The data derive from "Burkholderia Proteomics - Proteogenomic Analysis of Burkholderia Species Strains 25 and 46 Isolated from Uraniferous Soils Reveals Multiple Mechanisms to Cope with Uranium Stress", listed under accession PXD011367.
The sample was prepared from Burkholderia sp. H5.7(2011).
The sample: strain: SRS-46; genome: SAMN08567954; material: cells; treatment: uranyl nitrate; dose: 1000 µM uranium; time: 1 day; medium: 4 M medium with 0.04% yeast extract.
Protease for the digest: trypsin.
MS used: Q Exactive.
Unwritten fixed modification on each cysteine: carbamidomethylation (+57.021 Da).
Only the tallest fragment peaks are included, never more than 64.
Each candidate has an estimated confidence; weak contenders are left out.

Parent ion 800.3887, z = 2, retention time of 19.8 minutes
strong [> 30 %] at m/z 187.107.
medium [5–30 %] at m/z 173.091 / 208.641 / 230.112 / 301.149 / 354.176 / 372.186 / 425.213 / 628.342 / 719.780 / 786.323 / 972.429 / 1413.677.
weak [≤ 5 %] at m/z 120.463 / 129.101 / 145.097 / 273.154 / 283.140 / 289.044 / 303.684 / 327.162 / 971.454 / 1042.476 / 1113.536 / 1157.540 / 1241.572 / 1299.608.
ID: TAGAAAGKPTGGTGGSGNPA, 0.90
PTMs: none | Formula: C64H106N22O26 | Calculated mass: 1598.7649 Da | Intensity explained: 77% | Backbone bonds with an ion: 8 of 19 | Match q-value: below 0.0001
Fragment annotation: a2 145.097, b2 173.091, y2 187.107, b3 230.112, a4 273.154, b4-H2O 283.140, b4 301.149, b5-H2O 354.176, b5 372.186, b6-H2O 425.213, b8 628.342, y12 972.429, y14 1157.540, b17 1299.608, b18 1413.677